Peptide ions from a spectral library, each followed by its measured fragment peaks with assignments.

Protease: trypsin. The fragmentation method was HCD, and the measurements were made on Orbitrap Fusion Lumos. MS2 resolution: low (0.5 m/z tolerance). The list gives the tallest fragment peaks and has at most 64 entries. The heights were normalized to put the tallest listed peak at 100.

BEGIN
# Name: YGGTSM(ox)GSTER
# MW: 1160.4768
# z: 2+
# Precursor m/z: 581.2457
#m/e	rel. int. %	Annotation
175.09	11.9	y1
198.03	10.4
200.02	9.8
218.12	10.1
221.09	19.2	b2
228.16	11.4
274.18	10.7
278.10	11.5	b3
329.34	10.3
355.23	10.0
357.11	12.2
364.18	16.1
392.32	15.3	y7++
405.32	11.3	y3
424.75	12.4
431.07	9.9
435.20	13.6
453.46	9.9
462.50	23.9
471.43	10.2	y9++
473.60	38.4
477.07	15.9
488.82	29.4
489.85	13.0
490.87	11.8
491.95	14.6
504.73	12.2
523.94	17.3
533.41	10.5
540.54	14.8
541.51	11.5
546.08	10.7
548.58	10.7
549.43	64.8	y5
550.37	21.2	y5 isotope
553.27	11.4
554.80	13.3
559.53	19.4
563.48	34.6
564.37	17.4
571.62	17.7
572.53	100.0	precursor-H2O++
573.39	12.4
632.40	18.9
633.38	10.3
696.46	22.1	y6
719.41	24.6
783.39	50.8	y7
784.40	17.9	y7 isotope
788.43	34.9
805.42	12.4
848.36	15.6
849.46	10.1
877.48	10.4
884.37	10.7	y8
889.58	20.8
918.47	17.9
919.49	11.3
934.47	36.8
941.39	25.1	y9
945.57	28.1
946.54	13.4
998.49	48.4	y10
999.51	14.4	y10 isotope
END
Est. probability: 99%